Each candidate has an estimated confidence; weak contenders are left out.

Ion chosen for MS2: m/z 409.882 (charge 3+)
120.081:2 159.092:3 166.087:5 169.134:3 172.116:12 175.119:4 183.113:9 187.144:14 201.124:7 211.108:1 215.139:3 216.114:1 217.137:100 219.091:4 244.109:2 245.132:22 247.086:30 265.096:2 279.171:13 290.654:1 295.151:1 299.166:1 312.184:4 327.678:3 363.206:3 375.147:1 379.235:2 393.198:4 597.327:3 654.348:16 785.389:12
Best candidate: EVTLMGWVHR
Match confidence: 0.99
PTMs: none; Formula: C55H86N16O14S; Matched intensity: 20%; Backbone bonds with an ion: 4 of 9; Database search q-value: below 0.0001; Order not shown by the fragments: E1-L4, W7-H9
Peaks accounted for:
120.081 2 unassigned
159.092 3 imm. W
166.087 5 unassigned
169.134 3 unassigned
172.116 12 unassigned
175.119 4 y1
183.113 9 unassigned
187.144 14 unassigned
201.124 7 a2
211.108 1 b2-H2O
215.139 3 unassigned
216.114 1 unassigned
217.137 100 unassigned
219.091 4 unassigned
244.109 2 unassigned
245.132 22 unassigned
247.086 30 unassigned
265.096 2 unassigned
279.171 13 unassigned
290.654 1 y4-NH3^2
295.151 1 y2-NH3
299.166 1 y4^2
312.184 4 unassigned
327.678 3 y5^2
363.206 3 unassigned
375.147 1 int(MGW)
379.235 2 unassigned
393.198 4 y6^2
597.327 3 y4
654.348 16 y5
785.389 12 y6

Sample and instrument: The sample originates from Moorella thermoacetica ATCC 39073. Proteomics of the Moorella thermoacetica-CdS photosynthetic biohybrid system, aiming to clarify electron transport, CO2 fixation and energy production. Sample conditions: strain: ATCC 39073. Digested with trypsin. MS instrument: Orbitrap Fusion Lumos | fragmentation: HCD.